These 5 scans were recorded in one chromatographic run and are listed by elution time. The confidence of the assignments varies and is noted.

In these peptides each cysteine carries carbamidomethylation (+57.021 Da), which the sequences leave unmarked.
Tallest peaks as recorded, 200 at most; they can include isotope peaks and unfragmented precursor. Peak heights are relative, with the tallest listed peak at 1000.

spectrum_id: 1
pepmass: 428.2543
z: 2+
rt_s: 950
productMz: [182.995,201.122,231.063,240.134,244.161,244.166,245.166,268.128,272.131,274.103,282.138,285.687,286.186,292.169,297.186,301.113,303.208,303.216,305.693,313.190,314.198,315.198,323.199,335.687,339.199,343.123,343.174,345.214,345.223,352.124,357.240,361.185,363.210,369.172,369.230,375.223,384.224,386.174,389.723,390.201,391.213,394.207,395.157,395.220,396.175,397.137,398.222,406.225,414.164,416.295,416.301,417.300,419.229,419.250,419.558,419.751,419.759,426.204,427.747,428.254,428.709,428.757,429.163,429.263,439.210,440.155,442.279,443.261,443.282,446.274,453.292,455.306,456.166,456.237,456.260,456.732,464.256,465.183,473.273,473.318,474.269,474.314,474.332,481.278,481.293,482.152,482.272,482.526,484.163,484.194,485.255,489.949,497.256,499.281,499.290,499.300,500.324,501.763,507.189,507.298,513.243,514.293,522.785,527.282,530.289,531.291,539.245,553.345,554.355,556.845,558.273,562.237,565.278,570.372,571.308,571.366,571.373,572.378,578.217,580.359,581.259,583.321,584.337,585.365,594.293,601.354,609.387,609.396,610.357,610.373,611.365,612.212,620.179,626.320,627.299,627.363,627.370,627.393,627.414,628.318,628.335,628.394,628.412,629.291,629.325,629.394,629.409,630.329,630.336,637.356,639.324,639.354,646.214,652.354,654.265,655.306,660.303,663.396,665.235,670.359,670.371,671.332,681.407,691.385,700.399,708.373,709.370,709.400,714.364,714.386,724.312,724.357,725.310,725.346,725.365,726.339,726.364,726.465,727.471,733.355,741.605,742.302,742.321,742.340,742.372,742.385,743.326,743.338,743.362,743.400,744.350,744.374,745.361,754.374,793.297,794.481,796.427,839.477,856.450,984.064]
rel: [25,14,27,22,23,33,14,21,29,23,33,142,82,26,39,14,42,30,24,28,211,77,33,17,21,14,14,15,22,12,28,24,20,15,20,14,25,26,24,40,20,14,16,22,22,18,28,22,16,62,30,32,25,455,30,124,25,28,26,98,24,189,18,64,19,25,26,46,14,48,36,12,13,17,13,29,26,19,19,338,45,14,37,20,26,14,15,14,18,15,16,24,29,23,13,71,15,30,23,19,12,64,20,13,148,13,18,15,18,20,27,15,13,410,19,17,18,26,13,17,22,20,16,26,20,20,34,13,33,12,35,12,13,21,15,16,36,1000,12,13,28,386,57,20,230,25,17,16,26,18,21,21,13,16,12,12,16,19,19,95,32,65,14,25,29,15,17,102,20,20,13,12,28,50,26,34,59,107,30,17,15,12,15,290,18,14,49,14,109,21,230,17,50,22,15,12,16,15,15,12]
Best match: EVGPGIRK
Match confidence: 98%
Chemical formula: C37H66N12O11
Calculated monoisotopic mass: 854.4974 Da
Matched intensity: 37%
Cleavages seen: 7 of 7
Protein's organism: Candidatus Lokiarchaeum
Order not shown by the fragments: none
Marked peaks: y6 = 627.393 | p-H2O++ = 419.250 | y5 = 570.372 | y4 = 473.318 | y6++ = 314.198 | y5++ = 285.687 | p-H2O++ isotope = 419.751 | y7 = 726.465 | b7 = 709.400 | p++ = 428.254 | y5++ isotope = 286.186 | y6-NH3 = 610.357 | y7 isotope = 727.471 | y2 = 303.216 | y3 = 416.301 | b7-H2O = 691.385 | y6-NH3++ = 305.693 | b3-H2O = 268.128 | y5 isotope = 571.373 | y5-NH3 = 553.345 | a2 = 201.122 | a7 = 681.407 | y4-H2O = 455.306

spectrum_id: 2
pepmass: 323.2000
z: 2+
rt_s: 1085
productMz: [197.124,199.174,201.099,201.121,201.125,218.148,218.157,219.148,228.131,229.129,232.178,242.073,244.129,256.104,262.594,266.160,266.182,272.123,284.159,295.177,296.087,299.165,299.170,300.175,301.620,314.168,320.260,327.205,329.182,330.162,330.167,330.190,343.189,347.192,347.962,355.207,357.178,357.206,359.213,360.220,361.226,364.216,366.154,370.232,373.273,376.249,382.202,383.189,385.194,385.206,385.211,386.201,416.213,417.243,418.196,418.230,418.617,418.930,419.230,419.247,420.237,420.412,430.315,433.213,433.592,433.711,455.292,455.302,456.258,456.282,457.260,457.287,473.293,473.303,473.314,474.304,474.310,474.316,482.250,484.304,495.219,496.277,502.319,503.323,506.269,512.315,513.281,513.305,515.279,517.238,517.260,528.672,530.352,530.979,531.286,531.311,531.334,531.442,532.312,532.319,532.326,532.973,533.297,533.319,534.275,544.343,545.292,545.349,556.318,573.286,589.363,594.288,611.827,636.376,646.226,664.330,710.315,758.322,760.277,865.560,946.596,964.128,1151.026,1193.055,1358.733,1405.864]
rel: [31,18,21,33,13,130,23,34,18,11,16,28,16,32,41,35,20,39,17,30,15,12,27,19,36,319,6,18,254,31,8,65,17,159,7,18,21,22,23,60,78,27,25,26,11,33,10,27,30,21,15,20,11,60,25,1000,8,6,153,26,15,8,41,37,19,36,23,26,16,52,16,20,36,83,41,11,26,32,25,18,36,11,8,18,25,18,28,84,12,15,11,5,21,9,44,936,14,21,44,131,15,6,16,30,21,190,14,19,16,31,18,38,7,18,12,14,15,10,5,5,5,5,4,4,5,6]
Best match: unidentified

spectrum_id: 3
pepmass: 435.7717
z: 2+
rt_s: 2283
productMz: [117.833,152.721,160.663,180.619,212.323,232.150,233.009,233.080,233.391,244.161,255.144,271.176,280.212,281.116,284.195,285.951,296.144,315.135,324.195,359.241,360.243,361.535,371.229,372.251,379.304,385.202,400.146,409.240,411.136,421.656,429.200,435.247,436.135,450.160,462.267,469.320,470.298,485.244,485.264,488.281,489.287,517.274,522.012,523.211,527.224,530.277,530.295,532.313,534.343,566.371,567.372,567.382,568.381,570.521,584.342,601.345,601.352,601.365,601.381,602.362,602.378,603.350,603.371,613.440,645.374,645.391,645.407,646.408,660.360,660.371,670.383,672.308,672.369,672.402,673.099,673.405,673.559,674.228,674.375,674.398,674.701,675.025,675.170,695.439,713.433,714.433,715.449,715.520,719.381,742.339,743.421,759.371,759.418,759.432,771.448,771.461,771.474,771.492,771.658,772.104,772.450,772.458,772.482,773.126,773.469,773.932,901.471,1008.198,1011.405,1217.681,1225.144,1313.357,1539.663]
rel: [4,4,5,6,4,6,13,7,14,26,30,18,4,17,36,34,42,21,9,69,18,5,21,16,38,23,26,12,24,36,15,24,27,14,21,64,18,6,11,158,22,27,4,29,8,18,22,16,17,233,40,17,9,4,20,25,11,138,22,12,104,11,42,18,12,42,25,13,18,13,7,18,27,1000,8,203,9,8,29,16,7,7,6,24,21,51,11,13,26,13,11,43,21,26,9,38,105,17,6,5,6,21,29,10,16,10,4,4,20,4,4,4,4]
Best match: VVALEALR
Match confidence: 95%
Chemical formula: C39H71N11O11
Calculated monoisotopic mass: 869.5335 Da
Matched intensity: 46%
Cleavages seen: 5 of 7
Protein's organism: Candidatus Lokiarchaeum
Order not shown by the fragments: A6-R8
Marked peaks: y6 = 672.402 | y6 isotope = 673.405 | y4 = 488.281 | y5 = 601.365 | y7 = 771.474 | y3 = 359.241 | int(VAL) = 284.195 | y4 isotope = 489.287 | y5-NH3 = 584.342 | y2-NH3 = 271.176 | y3 isotope = 360.243

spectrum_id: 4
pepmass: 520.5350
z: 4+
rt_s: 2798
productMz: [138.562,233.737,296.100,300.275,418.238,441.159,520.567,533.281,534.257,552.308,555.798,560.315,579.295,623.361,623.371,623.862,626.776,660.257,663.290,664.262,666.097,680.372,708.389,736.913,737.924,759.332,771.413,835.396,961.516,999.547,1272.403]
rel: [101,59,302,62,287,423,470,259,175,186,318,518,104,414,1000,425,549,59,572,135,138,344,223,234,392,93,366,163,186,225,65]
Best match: no peptide assigned

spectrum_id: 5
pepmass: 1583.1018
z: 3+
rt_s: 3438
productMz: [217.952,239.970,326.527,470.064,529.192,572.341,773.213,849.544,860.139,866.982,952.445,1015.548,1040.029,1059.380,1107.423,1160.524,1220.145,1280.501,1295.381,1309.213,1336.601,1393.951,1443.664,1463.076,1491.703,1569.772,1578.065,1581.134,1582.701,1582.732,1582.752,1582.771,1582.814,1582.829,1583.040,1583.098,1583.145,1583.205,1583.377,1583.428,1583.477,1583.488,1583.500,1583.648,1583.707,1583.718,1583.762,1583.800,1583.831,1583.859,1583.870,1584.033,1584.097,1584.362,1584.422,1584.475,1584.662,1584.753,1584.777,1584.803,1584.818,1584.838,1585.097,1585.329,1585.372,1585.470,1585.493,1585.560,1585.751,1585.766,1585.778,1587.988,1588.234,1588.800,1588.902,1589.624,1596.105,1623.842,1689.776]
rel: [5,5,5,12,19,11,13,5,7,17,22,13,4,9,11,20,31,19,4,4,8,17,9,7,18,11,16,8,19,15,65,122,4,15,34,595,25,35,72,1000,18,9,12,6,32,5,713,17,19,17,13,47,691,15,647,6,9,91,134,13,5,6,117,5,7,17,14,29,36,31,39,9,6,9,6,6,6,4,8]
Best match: not identified

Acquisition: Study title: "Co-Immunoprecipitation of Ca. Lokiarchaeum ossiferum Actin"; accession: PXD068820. The sample originates from Candidatus Lokiarchaeum ossiferum. Conditions of this sample: material: formaldehyde-crosslinked cell lysate; treatment: anti-Lokiactin antibody pull-down; extract: immunoprecipitation, on-bead digest. Peptides were produced with trypsin as the protease. The spectra were recorded on timsTOF HT.